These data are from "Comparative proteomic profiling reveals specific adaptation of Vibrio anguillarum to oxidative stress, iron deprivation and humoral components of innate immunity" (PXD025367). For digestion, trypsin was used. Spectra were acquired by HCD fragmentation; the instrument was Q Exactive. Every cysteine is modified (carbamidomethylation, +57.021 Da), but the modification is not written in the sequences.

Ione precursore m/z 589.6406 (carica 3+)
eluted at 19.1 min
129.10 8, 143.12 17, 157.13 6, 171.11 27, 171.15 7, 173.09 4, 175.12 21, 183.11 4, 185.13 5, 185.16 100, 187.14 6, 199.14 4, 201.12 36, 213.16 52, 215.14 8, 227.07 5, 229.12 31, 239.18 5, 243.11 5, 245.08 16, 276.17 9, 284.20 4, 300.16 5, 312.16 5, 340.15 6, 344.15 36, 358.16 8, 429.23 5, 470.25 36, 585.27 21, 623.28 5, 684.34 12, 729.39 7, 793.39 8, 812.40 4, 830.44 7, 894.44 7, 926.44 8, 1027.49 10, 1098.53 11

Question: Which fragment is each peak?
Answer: y1+ = 175.12, y2+ = 276.17, y4+ = 470.25, y5+ = 585.27, y6+ = 684.34, y7+ = 812.40, y8+ = 926.44, y9+ = 1027.49, y10+ = 1098.53, b2+ = 213.16, a2+ = 185.16, int(IA-CO) = 157.13, int(VV-CO) = 171.15, int(AT) = 173.09, int(IA) = 185.13, int(VV) = 199.14, int(VE-CO) = 201.12, int(ED-H2O) = 227.07, int(VE) = 229.12, int(NQ) = 243.11, int(ED) = 245.08, int(DIA) = 300.16, int(EDI-H2O) = 340.15, int(VED) = 344.15, int(EDI) = 358.16

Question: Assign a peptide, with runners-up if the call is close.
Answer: LVVEDIATNQVDGHTR (0.99)

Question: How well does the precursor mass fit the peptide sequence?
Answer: m/z (calc) = 589.6392; error = +2.3 ppm.

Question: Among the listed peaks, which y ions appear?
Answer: y1, y2, y4, y5, y6, y7, y8, y9 and y10.

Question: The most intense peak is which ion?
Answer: m/z 185.16 is identified as a2+, representing the first 2 residues (LV), charge 1+, minus CO.

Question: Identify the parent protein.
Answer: DUF1425 domain-containing protein (DYL72_01825, A0A289GB66), residues 44 to 59; the same sequence is also encoded elsewhere (other genes: 1).